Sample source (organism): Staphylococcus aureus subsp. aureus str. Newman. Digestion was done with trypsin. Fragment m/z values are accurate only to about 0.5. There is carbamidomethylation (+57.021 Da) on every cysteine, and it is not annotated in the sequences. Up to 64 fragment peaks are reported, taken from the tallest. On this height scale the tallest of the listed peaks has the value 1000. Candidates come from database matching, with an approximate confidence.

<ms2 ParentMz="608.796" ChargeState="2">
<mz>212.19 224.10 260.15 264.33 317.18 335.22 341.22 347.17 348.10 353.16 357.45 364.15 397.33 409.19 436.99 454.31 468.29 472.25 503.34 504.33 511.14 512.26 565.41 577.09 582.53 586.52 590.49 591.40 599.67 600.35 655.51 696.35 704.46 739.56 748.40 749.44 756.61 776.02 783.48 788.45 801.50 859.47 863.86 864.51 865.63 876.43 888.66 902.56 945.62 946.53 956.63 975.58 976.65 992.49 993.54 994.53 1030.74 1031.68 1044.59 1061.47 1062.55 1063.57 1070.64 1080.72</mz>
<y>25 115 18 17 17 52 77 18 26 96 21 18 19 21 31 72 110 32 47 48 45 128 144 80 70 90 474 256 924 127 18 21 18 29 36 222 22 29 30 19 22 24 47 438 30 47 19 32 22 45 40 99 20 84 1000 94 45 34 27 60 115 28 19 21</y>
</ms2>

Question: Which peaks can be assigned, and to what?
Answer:
- y3, 341.22
- y4, 504.33
- y6, 749.44
- y7, 864.51
- y8, 993.54
- y9++, 565.41
- b2, 224.10
- b3, 353.16
- b4, 468.29
- b7, 876.43
- b9, 1062.55
- y8-H2O, 975.58
- b3-H2O, 335.22
- b6-NH3, 696.35
- b7-NH3, 859.47
- b8-NH3, 946.53
- b9-H2O, 1044.59
- parent-H2O++, 599.67
- y7 isotope, 865.63
- y8-H2O isotope, 976.65
- y8 isotope, 994.53
- b9 isotope, 1063.57

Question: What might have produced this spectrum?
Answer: SK[+8.0142]EDMNYSVK[+8.0142], near certain

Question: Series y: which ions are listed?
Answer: y3, y4, y6, y7, y8 and y9.

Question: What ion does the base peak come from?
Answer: Ion y8 is the peak at m/z 993.54: the last 8 residues (EDMNYSVK), charge 1+.